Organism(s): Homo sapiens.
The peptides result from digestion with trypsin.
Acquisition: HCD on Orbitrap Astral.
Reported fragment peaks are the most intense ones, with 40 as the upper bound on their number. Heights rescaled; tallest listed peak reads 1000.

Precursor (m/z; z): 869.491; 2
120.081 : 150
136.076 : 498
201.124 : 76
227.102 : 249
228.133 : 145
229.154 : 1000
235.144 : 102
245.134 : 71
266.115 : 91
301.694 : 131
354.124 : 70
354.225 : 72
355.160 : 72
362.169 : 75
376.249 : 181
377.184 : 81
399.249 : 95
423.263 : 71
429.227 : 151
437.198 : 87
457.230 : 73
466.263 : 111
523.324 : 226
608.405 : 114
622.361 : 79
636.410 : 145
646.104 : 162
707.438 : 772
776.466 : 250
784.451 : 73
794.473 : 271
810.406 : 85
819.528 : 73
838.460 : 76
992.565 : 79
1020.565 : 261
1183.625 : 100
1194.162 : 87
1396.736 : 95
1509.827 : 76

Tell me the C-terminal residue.
Residue: leucine or isoleucine (L/I).

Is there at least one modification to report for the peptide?
Affirmative: a TMTpro tag on the N-terminus.

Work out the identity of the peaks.
- 229.15: y2
- 376.25: b1
- 523.32: b2
- 636.41: b3
- 707.44: b4
- 794.47: b5
- 1020.57: b7
- 1183.63: b8
- 1396.74: b10
- 1509.83: b11
- 776.47: b5-H2O
- 608.41: a3
- 992.57: a7
- 227.10: PE internal
- 228.13: NL internal
- 377.18: YVN internal
- 120.08: imm(F)
- 136.08: imm(Y)

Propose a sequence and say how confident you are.
  [+304.2071]-AFLASPEYVNLPI (confidence 0.99)